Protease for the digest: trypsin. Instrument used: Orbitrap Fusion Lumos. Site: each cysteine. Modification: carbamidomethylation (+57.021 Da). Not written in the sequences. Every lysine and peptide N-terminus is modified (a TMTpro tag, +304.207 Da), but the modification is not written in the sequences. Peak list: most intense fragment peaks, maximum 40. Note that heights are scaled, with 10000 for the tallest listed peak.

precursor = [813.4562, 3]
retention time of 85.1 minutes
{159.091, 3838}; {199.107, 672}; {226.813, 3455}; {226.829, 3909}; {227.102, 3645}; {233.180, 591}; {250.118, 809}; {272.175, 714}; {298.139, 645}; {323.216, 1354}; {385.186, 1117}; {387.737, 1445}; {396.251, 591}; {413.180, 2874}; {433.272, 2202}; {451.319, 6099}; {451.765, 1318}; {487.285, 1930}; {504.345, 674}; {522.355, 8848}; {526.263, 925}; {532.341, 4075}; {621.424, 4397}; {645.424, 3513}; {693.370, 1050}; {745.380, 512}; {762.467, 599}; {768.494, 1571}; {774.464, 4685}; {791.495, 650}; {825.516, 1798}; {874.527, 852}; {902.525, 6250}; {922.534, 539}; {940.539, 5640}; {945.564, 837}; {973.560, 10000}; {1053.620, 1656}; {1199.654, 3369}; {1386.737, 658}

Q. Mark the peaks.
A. 451.319 is y1 +K; 522.355 is y2 +A; 621.424 is y3 +V; 768.494 is y4 +F; 825.516 is y5 +G; 940.539 is y6 +N(+0.98); 1053.620 is y7 +L; 433.272 is b1 +Q; 532.341 is b2 +V; 645.424 is b3 +L; 774.464 is b4 +E; 902.525 is b5 +Q; 973.560 is b6 +A; 1199.654 is b8 +PE; 504.345 is a2; 874.527 is a5; 945.564 is a6; 199.107 is PE-CO internal; 227.102 is PE internal; 298.139 is APE internal; 413.180 is PEW internal; 526.263 is PEWL internal; 159.091 is W immonium

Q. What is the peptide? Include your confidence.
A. QVLEQAPEWLN(+0.98)GFVAK (confidence 99%)

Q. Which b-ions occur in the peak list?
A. b1, b2, b3, b4, b5, b6 and b8.